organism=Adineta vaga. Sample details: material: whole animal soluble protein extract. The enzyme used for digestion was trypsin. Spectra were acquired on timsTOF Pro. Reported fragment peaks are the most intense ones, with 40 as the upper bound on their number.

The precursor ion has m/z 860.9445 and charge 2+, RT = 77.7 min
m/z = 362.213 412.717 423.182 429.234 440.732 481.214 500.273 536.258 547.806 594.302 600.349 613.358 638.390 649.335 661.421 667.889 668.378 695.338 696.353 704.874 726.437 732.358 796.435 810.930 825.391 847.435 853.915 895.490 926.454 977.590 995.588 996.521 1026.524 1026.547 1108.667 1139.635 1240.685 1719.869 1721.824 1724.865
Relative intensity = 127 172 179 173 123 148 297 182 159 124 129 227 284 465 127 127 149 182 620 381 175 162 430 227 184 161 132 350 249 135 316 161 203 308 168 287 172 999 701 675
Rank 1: GFEFTLMVVGEHGLGK
Estimated confidence: strong, 90%
Modified residues: none; Precursor error: +5.2 ppm; Share of listed intensity explained: 18%; Bond coverage: 5 of 15; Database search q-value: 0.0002; Measured neutral mass: 1719.874 Da
Labelled peaks: y8 at 796.44, y9 at 895.49, y10 at 1026.55, y11 at 1139.64, b6 at 695.34, y12 at 1240.69, b4 at 481.21